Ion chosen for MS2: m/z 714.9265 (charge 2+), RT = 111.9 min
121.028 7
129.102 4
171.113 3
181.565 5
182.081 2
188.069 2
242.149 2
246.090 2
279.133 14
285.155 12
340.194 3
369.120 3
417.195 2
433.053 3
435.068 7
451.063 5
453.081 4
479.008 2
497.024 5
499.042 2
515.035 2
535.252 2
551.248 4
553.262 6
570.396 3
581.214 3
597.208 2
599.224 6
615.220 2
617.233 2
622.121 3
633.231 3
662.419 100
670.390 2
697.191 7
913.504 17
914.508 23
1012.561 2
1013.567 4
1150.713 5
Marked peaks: 182.081: y1 +Y | 279.133: y2 +P | 570.396: b5 | 1150.713: b10
Peptide: KSKLLPELLQPY - 90%
Modified residues: none | Error: -0.2 ppm | Intensity explained: 8% | Backbone bonds with an ion: 3 of 11 | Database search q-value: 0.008 | Protein's organism: Homo sapiens | Residues the ladder does not order: K1-L5, P6-Q10

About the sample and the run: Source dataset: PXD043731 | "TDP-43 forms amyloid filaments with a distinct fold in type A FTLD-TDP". Species of origin: Homo sapiens. The study determines cryo-EM structures of assembled TDP-43 filaments from prefrontal cortex of individuals with type A FTLD-TDP. Mass spectrometry of the sarkosyl-insoluble, pronase-treated filament fraction was used to identify post-translational modifications of assembled TDP-43. The two runs are STAGE-tip fractions of chymotryptic digests; there is no control group. Proteins were proteolysed with chymotrypsin. The peptide ions were fragmented by HCD; the mass spectrometer was Orbitrap Eclipse.